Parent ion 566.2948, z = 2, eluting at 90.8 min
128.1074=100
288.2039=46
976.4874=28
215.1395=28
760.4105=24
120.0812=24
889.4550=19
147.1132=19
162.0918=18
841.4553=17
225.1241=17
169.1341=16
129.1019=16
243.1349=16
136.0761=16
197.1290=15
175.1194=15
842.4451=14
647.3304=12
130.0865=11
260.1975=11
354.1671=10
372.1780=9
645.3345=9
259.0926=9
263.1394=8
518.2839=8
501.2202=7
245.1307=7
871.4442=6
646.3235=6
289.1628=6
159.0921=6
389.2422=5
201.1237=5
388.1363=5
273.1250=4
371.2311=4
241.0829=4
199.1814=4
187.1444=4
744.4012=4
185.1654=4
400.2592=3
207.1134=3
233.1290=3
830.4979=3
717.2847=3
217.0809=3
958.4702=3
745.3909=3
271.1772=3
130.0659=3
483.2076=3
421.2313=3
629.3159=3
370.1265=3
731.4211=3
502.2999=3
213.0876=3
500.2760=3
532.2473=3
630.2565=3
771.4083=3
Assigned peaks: 147.11 (y_1), 260.20 (y_2), 389.24 (y_3), 518.28 (y_4), 647.33 (y_5), 760.41 (y_6), 889.46 (y_7), 976.49 (y_8), 243.13 (b_2), 372.18 (b_3), 129.10 (y_1-H2O), 130.09 (y_1-NH3), 371.23 (y_3-H2O), 500.28 (y_4-H2O), 629.32 (y_5-H2O), 871.44 (y_7-H2O), 958.47 (y_8-H2O), 225.12 (b_2-H2O), 354.17 (b_3-H2O), 128.11 (a_1), 215.14 (a_2), 217.08 (int(SE)), 241.08 (int(EE-H2O)), 259.09 (int(EE)), 370.13 (int(EEE-H2O)), 388.14 (int(EEE)), 501.22 (int(ELEE))
Putative peptide: [+42.0106]-ISELEEELK
Reliability: 85%
PTMs: acetylation on the N-terminus
Formula: C49H82N10O20
Precursor mass error: +3.9 ppm
Share of listed intensity explained: 56%
Cleavages seen: 8 of 8
Source protein: Tropomyosin-1 (Q1HPU0)
Location: 190-198
Protein's organism: Bombyx mori
Observed mass: 1130.575 Da
Order taken from the database: none

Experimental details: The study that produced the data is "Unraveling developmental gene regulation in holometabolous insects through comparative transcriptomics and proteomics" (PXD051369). The material is from Bombyx mori. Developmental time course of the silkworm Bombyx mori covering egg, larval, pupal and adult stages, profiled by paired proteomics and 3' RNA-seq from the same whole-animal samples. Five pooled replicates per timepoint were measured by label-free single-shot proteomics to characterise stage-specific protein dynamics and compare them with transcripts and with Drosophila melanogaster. Experimental condition: material: whole animal; time: pupa, day 3 post-pupation; stage: pupa. Cleavage enzyme: trypsin. Peptides were fragmented with HCD and the spectra were recorded on Orbitrap Exploris 480.